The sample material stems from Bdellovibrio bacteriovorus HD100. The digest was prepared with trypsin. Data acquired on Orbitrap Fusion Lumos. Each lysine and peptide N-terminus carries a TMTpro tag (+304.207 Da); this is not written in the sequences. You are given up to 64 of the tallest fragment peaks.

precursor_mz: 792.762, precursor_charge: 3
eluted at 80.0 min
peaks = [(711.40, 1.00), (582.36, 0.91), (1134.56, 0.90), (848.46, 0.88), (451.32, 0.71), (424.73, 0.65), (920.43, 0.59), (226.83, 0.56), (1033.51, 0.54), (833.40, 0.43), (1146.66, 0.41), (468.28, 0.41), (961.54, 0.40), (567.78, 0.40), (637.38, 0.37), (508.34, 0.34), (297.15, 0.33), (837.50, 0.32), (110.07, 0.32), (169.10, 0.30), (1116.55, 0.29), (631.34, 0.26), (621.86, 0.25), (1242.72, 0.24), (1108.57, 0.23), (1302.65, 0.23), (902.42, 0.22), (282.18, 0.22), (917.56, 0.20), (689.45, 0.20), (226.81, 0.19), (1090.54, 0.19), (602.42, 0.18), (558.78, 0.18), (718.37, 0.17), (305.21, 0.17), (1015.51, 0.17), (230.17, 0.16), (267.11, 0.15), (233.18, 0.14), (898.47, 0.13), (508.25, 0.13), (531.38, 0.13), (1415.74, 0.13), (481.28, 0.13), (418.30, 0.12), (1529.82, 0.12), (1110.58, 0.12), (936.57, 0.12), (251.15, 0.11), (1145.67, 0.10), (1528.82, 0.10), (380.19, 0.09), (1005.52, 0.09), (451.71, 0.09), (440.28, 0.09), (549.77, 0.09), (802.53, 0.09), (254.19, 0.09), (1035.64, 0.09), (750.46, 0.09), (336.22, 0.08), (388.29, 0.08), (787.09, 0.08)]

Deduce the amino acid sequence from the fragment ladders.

The precursor, m/z 792.762 with charge state 3+, has neutral mass 2375.264 Da.

Starting from water plus a proton (19.018), the y series reads from the C-terminus:
y1 451.32: +432.30 = K(+304.21)
y2 582.36: +131.04 = M
y3 711.40: +129.04 = E
y4 848.46: +137.06 = H
y5 961.54: +113.08 = L/I
y7 1145.67: +184.13 = a gap (could be A + L/I, in either order)
y8 1242.72: +97.05 = P
Last y -> MH+ (whole peptide): 1133.55 = residues not identified by this step

For the b series, read from the N-terminus and start from a proton (1.007):
b1 468.28: +467.27 = Y with the terminal +304.21
b2 631.34: +163.06 = Y
b3 718.37: +87.03 = S
b4 833.40: +115.03 = D
b5 920.43: +87.03 = S
b6 1033.51: +113.08 = L/I
b7 1134.56: +101.05 = T
b9 1302.65: +168.09 = a gap (could be A + P, in either order)
b10 1415.74: +113.09 = L/I
b11 1528.82: +113.08 = L/I

From b 1302.65, y 1145.67 and the neutral mass: 71.04 = A

Peptide match YYSDSLTPAILHEMK; calc. mass 2375.269 Da. The masses do not tell L from I, so that choice is not read from the ladders.

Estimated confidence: 99%
Peak labels: 110.07 = imm H, 169.10 = int PA, 251.15 = int LH, 267.11 = int HE, 282.18 = int PAI, 305.21 = whole tag, 380.19 = int LHE, 424.73 = y(4)++, 440.28 = a(1), 451.32 = y(1), 468.28 = b(1), 481.28 = y(5)++, 582.36 = y(2), 621.86 = y(8)++, 631.34 = b(2), 711.40 = y(3), 718.37 = b(3), 787.09 = prec-NH3+++, 833.40 = b(4), 848.46 = y(4), 902.42 = b(5)-H2O, 920.43 = b(5), 961.54 = y(5), 1005.52 = a(6), 1015.51 = b(6)-H2O, 1033.51 = b(6), 1116.55 = b(7)-H2O, 1134.56 = b(7), 1145.67 = y(7), 1242.72 = y(8), 1302.65 = b(9), 1415.74 = b(10), 1528.82 = b(11), 1529.82 = b(11) iso1
Likely also present: LIASLDTQPAQVSIEGK [z=3] - 508.34 = y(2), 531.38 = b(2), 602.42 = b(3), 637.38 = y(3), 689.45 = b(4), 750.46 = y(4), 802.53 = b(5), 837.50 = y(5), 917.56 = b(6), 936.57 = y(6), 1146.66 = b(8)